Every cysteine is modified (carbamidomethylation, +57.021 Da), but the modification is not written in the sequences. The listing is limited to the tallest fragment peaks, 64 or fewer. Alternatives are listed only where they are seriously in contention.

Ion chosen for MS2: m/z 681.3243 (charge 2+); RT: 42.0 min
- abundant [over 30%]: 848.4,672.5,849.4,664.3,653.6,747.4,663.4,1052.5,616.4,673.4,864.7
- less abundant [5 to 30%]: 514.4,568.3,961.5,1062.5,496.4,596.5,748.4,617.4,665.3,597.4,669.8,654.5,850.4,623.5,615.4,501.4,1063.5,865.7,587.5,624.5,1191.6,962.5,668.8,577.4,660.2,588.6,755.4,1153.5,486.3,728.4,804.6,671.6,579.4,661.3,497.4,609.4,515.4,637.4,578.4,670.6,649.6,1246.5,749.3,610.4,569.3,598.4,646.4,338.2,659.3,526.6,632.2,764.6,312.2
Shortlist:
1. VAETLTMDYYR: 0.99
Modified residues: none; Theoretical neutral mass: 1360.6333 Da; Precursor mass error: +0.5 ppm; Matched intensity: 49%; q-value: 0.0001; Order not shown by the fragments: V1-A2, Y10-R11
Ions assigned:
* 338.2 = y2
* 486.3 = a5
* 496.4 = b5-18
* 497.4 = b5-18 isotope
* 501.4 = y3
* 514.4 = b5
* 515.4 = b5 isotope
* 596.5 = y9^2+
* 615.4 = b6
* 616.4 = y4
* 617.4 = y4 isotope
* 672.5 = prec-18^2+
* 728.4 = b7-18
* 747.4 = y5
* 748.4 = y5 isotope
* 848.4 = y6
* 849.4 = y6 isotope
* 961.5 = y7
* 962.5 = y7 isotope
* 1062.5 = y8
* 1063.5 = y8 isotope
* 1191.6 = y9

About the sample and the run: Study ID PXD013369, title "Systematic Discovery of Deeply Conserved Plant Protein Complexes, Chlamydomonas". Taxonomy: Chlamydomonas reinhardtii. Experimental condition: run type: fraction series; material: whole cells; fraction: 50. Protein cleavage by trypsin. Peptides were fragmented with CID. Low-resolution MS/MS; allow 0.5 m/z on fragment masses.